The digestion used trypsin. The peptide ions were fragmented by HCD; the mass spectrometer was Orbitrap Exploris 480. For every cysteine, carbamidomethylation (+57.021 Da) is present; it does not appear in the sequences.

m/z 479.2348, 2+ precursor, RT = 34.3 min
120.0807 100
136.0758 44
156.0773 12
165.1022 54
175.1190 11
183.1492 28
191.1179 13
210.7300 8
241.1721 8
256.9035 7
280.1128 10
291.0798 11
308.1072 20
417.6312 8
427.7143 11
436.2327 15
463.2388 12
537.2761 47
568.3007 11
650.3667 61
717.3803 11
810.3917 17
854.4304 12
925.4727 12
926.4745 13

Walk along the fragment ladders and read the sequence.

The precursor m/z of 479.2348 at charge 2+ translates to a neutral mass of 956.455 Da.

y series from the C-terminal end, starting value H2O + H+ (19.018):
y1 175.1190: +156.1012 = R
y? 436.2327: +261.1137 = a mass that would fit F + N
y? 537.2761: +101.0434 = T
y? 650.3667: +113.0906 = L/I
y? 810.3917: +160.0250 = C(+57.02)
The whole peptide (MH+) lies 147.07 above the last y ion, matching F

Putting the steps together: FCLT[gap 261.1137]R. This is not a full sequence. Leu and Ile weigh the same, so both are written L.

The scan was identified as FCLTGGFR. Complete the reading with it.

Gap 261.1137 -> GGF (261.111)
Calculated mass 956.454 Da; observed 956.455 Da.

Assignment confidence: confident, 99%
Marked peaks:
m/z 175.1190: y1
m/z 436.2327: y4
m/z 537.2761: y5
m/z 650.3667: y6
m/z 810.3917: y7
m/z 308.1072: b2
m/z 280.1128: a2
m/z 120.0807: imm(F)